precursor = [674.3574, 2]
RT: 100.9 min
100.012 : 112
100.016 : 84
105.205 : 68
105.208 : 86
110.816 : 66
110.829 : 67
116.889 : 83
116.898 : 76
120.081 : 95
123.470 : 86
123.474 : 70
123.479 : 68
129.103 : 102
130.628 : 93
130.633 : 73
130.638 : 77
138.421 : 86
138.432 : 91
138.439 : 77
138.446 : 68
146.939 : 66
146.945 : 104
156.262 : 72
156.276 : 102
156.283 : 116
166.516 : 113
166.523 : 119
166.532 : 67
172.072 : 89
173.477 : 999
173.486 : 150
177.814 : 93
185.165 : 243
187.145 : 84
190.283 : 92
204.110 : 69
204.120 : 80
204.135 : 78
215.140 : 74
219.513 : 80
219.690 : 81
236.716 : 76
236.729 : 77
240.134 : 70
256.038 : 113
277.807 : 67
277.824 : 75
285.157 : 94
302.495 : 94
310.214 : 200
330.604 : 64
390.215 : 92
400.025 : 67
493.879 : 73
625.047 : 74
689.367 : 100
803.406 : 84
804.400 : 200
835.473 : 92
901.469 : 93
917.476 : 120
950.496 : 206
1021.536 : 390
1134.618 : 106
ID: IGNFINGELWGK
Chance of being right: 0.90
PTMs: none
Chemical formula: C63H94N16O17
Calculated mass: 1346.6983 Da
Mass error: +1.5 ppm
Matched intensity: 9%
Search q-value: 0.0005
Protein: Phosphatidylglycerol--prolipoprotein diacylglyceryl transferase (lgt, Q72G45)
Species: Nitratidesulfovibrio vulgaris
What each peak is: y(2) +GK 204.135; y(3) +W 390.215; y(6) +GEL 689.367; y(7) +N 803.406; b(3) +IGN 285.157; y(1)-H2O 129.103; imm(F) 120.081
Looks chimeric with: LTIADVLNFSQK (2+, m/z 674.88): b(2) 215.140; y(7) 835.473; y(8) 950.496; y(9) 1021.536; y(10) 1134.618

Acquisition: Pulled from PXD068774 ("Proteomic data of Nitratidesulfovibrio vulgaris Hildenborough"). Sample origin: Nitratidesulfovibrio vulgaris str. Hildenborough. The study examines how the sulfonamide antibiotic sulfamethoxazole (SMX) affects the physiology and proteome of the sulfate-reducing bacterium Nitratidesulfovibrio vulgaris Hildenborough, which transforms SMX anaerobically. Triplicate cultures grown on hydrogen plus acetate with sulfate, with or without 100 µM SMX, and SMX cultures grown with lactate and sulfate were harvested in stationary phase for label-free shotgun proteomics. Sample conditions: strain: Hildenborough DSM 644; material: whole cell pellet; treatment: no sulfamethoxazole; dose: 0 µM; medium: hydrogen, acetate, sulfate; time: day 31, late stationary phase; extract: tryptic digest of crude extract. Digestion enzyme: trypsin. Acquisition: HCD on Orbitrap Fusion.